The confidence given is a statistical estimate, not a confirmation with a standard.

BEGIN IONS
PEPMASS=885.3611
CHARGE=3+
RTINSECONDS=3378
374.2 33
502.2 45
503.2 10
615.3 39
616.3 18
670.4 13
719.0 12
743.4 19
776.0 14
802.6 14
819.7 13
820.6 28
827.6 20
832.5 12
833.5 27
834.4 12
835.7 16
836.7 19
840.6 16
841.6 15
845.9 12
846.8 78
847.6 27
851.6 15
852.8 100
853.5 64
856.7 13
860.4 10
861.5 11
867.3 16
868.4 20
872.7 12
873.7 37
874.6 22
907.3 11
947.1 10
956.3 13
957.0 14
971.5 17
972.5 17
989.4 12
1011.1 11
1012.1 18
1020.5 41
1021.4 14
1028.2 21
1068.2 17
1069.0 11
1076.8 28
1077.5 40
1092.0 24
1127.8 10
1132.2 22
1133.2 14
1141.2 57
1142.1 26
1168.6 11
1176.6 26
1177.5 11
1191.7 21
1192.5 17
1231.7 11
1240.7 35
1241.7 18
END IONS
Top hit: RPS(+79.97)PDDDLTDEDNDDMQLQAQR
Match probability: 95%
Modified residues: phosphorylation on S3
Molecular formula: C101H161N32O48PS
Theoretical neutral mass: 2653.0599 Da
Protein's organism: Mus musculus
Precursor neutral mass: 2653.061 Da
Matched peaks: 374.2 -> y3; 502.2 -> y4; 503.2 -> y4 iso1; 615.3 -> y5; 616.3 -> y5 iso1; 719.0 -> b12++; 743.4 -> y6; 776.0 -> b13++; 833.5 -> b14++; 852.8 -> precursor-H3PO4+++; 907.3 -> b16-H3PO4++; 956.3 -> b16++; 971.5 -> y8-H2O or b17-H3PO4++; 989.4 -> y8; 1020.5 -> b17++; 1092.0 -> b19-H3PO4++; 1141.2 -> b19++; 1176.6 -> b20++; 1191.7 -> b21-H3PO4++; 1240.7 -> b21++

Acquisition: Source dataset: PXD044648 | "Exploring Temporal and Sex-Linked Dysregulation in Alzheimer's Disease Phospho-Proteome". Source species: Mus musculus. Global hippocampal phosphoproteome profiling of the 5XFAD familial Alzheimer's disease mouse model versus wild-type mice across three ages (three, six and nine months) with equal numbers of males and females. These runs belong to the nine-month time point. Sample details: material: hippocampus; time: 9 months of age; extract: TiO2-enriched phosphopeptides. Protease: trypsin. Tandem mass spectra were obtained on LTQ Orbitrap Elite by means of CID fragmentation. Fragment masses are of low resolution, good to about 0.5 m/z.